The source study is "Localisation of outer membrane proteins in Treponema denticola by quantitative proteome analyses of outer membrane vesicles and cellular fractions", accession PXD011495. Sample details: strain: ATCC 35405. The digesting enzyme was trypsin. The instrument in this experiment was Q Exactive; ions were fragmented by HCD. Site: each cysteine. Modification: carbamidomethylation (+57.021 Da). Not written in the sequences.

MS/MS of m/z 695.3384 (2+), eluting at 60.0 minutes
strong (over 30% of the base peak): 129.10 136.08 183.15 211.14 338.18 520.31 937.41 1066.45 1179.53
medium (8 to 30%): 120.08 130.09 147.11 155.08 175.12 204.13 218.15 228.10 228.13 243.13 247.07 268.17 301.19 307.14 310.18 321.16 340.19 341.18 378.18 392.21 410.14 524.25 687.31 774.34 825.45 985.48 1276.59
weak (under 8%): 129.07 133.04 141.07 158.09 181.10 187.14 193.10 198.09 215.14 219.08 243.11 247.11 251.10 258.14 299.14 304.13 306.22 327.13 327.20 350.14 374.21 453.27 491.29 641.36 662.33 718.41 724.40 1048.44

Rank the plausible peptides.
MDYYVVQVSTGK
Match probability: 99%
Other contenders: none

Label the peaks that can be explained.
[(147.11, "y1"), (204.13, "y2"), (392.21, "y4"), (491.29, "y5"), (310.18, "y6++"), (718.41, "y7"), (247.07, "b2"), (410.14, "b3"), (129.10, "y1-H2O"), (130.09, "y1-NH3"), (374.21, "y4-H2O"), (219.08, "a2"), (327.20, "internal VVQ"), (136.08, "Y immonium")]

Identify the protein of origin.
Transcription antitermination protein, NusG family (TDE_0713, Q73PT3), residues 1 to 12.

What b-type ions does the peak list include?
b2 and b3.